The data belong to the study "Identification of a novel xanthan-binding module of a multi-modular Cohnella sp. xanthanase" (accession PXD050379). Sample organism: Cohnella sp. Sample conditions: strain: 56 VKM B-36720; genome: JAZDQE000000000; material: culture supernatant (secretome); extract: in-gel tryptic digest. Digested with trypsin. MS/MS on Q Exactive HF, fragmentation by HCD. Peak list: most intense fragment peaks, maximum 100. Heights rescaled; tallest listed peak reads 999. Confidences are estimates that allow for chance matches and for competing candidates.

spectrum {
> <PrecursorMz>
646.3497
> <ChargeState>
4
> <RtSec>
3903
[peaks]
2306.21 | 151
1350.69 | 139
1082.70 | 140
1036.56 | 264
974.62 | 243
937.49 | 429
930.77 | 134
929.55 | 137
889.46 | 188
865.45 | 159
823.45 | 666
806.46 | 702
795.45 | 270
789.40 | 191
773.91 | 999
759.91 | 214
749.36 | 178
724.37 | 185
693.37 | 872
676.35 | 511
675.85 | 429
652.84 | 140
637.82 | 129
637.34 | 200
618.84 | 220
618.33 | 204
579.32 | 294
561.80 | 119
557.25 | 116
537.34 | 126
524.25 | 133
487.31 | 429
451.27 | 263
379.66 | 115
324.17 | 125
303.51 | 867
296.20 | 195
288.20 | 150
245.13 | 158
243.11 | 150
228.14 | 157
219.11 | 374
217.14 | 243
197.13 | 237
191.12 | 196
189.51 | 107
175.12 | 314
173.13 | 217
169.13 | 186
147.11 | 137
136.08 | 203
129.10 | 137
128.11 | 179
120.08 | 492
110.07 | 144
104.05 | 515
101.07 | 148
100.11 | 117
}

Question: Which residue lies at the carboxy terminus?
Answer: R (arginine).

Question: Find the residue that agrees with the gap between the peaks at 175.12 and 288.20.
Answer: The difference is 113.08, which corresponds to leucine or isoleucine (L/I), residue mass 113.08.

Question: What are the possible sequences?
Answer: ASVHELLDKLEDPVVMLNQYIR - high

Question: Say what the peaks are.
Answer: [(773.91, "b14++"), (693.37, "y5+"), (806.46, "y6+"), (823.45, "b15++"), (104.05, "imm(M)"), (676.35, "y5-NH3+"), (675.85, "b12++"), (937.49, "y7+"), (175.12, "y1+"), (579.32, "y4+"), (1036.56, "y8+"), (451.27, "y3+"), (197.13, "int(PV)"), (618.84, "b11++ isotope"), (618.33, "b11++"), (136.08, "imm(Y)"), (637.34, "b6+"), (296.20, "int(PVV)"), (169.13, "int(PV-CO)"), (724.37, "b13++"), (865.45, "b8+"), (228.14, "int(LN)"), (243.11, "int(NQ)"), (288.20, "y2+"), (101.07, "imm(Q)"), (110.07, "imm(H)"), (1350.69, "b12+"), (524.25, "b5+"), (324.17, "int(SVH)")]

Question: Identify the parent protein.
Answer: PspA/IM30 family protein (KB449_21300, A0ABT6TL28, Cohnella hashimotonis), residues 13 to 34.

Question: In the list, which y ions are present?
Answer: y1, y2, y3, y4, y5, y6, y7 and y8.

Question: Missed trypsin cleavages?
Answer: n = 1; after K9.